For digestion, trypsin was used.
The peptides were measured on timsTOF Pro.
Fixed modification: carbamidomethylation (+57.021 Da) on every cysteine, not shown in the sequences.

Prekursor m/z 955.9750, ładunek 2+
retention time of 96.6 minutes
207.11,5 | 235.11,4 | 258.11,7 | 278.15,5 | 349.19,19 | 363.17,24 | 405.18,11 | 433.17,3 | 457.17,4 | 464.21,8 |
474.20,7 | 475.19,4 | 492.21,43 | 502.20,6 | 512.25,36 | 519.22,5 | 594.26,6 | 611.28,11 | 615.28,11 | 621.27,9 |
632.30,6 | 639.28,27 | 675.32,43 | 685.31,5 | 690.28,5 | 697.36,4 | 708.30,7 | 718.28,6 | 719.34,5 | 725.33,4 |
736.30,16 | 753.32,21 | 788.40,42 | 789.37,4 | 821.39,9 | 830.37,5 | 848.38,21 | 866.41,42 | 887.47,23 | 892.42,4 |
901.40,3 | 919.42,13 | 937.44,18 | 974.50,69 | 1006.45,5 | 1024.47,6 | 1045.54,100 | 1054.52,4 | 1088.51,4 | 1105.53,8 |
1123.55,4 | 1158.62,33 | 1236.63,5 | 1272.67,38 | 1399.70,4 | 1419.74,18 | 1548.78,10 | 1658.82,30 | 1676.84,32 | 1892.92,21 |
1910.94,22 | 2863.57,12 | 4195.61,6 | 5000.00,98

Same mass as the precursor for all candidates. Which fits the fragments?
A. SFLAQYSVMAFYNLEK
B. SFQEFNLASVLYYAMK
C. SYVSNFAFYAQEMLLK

The answer is B, SFQEFNLASVLYYAMK. For the b and y ions, the match counts are 2 for A, 24 for B and 0 for C.

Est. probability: 99%
Assignments: y2 (278.15) | y3 (349.19) | y4 (512.25) | y5 (675.32) | y6 (788.40) | y7 (887.47) | y8 (974.50) | y9 (1045.54) | y10 (1158.62) | y11 (1272.67) | y12 (1419.74) | y13 (1548.78) | y14 (1676.84) | b2 (235.11) | b3 (363.17) | b4 (492.21) | b5 (639.28) | b6 (753.32) | b7 (866.41) | b8 (937.44) | b9 (1024.47) | b10 (1123.55) | b11 (1236.63) | b12 (1399.70) | y14-H2O (1658.82) | b4-H2O (474.20) | b4-NH3 (475.19) | b5-H2O (621.27) | b6-NH3 (736.30) | b10-H2O (1105.53) | a2 (207.11) | a4 (464.21) | a5 (611.28) | prec (1910.94) | QE internal (258.11) | FQE internal (405.18) | QEFN internal (519.22)